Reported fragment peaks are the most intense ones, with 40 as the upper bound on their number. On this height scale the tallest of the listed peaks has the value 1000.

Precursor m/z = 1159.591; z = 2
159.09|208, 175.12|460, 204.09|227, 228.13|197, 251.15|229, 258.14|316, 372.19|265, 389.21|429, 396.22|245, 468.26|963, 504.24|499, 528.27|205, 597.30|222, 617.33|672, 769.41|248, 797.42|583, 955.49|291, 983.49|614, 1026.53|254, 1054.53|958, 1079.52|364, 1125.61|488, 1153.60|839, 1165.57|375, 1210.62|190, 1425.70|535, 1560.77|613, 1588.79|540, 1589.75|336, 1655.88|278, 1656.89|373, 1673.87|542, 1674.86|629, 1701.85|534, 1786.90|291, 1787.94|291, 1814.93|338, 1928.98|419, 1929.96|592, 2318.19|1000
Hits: {"RVPDETVWAVGSQYILDNQK": "99%"}
Formula: C103H160N28O33 | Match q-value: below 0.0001 | Organism: Schistosoma mansoni
Ions assigned: b4 468.26, b9 1054.53, b10 1153.60, y5 617.33, b8 983.49, b17 1929.96, b7 797.42, b14 1588.79, b13 1425.70, b15 1701.85, y4 504.24, y3 389.21, y10 1165.57, b16 1814.93, y2-NH3 258.14, a8 955.49, y3-NH3 372.19, a9 1026.53, b5 597.30, internal AVG 228.13, b11 1210.62

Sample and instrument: The specimen is from Schistosoma mansoni. The sample: material: male head; time: adult, 45 days after mouse infection; sex: male. Enzyme used for proteolysis: trypsin.